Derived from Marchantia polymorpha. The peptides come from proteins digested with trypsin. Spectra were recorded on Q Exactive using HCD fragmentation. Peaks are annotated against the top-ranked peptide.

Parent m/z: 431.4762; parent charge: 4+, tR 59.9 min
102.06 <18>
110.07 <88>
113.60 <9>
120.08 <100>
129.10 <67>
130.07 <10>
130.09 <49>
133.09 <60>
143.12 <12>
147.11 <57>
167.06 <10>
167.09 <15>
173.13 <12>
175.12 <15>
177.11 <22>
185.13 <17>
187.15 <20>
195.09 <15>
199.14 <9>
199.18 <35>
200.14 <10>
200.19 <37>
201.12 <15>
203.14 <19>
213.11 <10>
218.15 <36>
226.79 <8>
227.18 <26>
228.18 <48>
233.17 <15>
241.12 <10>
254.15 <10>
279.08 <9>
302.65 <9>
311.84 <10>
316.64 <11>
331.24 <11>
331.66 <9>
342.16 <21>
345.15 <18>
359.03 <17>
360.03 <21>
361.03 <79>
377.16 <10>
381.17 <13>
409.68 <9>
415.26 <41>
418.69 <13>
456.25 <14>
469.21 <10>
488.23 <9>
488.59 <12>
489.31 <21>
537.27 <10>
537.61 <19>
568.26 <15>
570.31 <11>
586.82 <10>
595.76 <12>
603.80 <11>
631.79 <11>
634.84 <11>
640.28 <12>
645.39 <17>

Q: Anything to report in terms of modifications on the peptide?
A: No, there is none to report.

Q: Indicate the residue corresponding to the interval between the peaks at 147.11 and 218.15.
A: The difference is 71.04, which corresponds to alanine (A), residue mass 71.04.

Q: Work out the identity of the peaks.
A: 147.11 (y1), 218.15 (y2), 331.24 (y3), 489.31 (y5), 645.39 (y7), 456.25 (y9 2+), 570.31 (y11 2+), 634.84 (y12 2+), 537.27 (y15 3+), 568.26 (b10 2+), 129.10 (y1-H2O), 130.09 (y1-NH3), 200.14 (y2-H2O), 201.12 (y2-NH3), 233.17 (a2), 342.16 (internal-FGH), 102.06 (imm E), 110.07 (imm H), 120.08 (imm F), 537.61 (y15 3+ 13C)

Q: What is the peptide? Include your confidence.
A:
#1 LFGHEIDHEGVSALAK, 0.99

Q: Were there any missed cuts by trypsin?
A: Missed sites: 0.

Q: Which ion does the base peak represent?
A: That peak, m/z 120.08, is imm F: the immonium ion of phenylalanine.

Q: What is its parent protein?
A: Uncharacterized protein (AXG93_673s1190, A0A176WKU7), residues 451 to 466.

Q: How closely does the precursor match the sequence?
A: Theoretical m/z = 431.4757, thus error = +1.2 ppm.